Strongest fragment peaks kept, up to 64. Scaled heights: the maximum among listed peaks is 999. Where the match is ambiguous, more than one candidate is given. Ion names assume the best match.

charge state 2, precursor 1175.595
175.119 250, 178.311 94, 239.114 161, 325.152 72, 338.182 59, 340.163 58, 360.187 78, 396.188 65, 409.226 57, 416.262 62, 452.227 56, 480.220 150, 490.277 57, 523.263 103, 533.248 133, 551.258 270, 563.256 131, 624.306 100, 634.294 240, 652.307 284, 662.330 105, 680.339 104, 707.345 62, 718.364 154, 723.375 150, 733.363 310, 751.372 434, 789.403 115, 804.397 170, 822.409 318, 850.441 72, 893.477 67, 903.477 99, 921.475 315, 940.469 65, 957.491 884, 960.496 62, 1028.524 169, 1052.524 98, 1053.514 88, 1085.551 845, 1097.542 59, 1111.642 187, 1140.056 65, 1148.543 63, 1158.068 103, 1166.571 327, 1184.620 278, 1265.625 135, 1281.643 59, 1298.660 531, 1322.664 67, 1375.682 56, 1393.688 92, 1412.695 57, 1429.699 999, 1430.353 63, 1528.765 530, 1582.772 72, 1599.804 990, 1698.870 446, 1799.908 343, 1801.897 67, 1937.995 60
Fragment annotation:
y1+ 175.119
y4+ 416.262
y7+ 718.364
y8+ 789.403
y10+ 957.491
y11+ 1028.524
y12+ 1085.551
y13+ 1184.620
y14+ 1298.660
y15+ 1429.699
y16+ 1528.765
y17+ 1599.804
y18+ 1698.870
y19+ 1799.908
y24++ 1140.056
b6+ 551.258
b7+ 652.307
b8+ 751.372
b9+ 822.409
b10+ 921.475
b11+ 1052.524
b12+ 1166.571
b13+ 1265.625
b14+ 1322.664
b15+ 1393.688
y10-NH3+ 940.469
y14-NH3+ 1281.643
y17-NH3+ 1582.772
b5-H2O+ 396.188
b6-H2O+ 533.248
b7-H2O+ 634.294
b8-H2O+ 733.363
b9-H2O+ 804.397
b10-H2O+ 903.477
b12-H2O+ 1148.543
b13-H2O++ 624.306
b15-H2O+ 1375.682
a6+ 523.263
a8+ 723.375
a10+ 893.477
internal TH 239.114
internal HTV 338.182
internal THT 340.163
internal PGSTH 480.220
Hits: {"APGSTHTVAVMNVGAPAAGMNAAVR": 0.99}
Calculated mass: 2349.1682 Da
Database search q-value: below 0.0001
Source protein: ATP-dependent 6-phosphofructokinase (PFKM, A0A6J2CYR1)
Location: 469-493
Protein's organism: Zalophus californianus
Observed mass: 2349.175 Da
Residues whose order the peaks leave open: P2-H6, P16-A17, G19-N21, A22-V24

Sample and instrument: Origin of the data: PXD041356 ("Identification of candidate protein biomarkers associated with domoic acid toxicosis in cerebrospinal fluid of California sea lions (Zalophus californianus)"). The sample comes from Zalophus californianus. Proteomics of cerebrospinal fluid from stranded California sea lions to find candidate biomarkers of domoic acid toxicosis. Animals were grouped as acute toxicosis (n=8), chronic toxicosis (n=19) or no toxicosis (n=13), with 40 post-mortem CSF samples analysed label-free. Sample conditions: material: cerebrospinal fluid; setting: stranded animals in rehabilitation, collected post-mortem. Proteolysis was carried out with trypsin. The instrument was Orbitrap Fusion Lumos.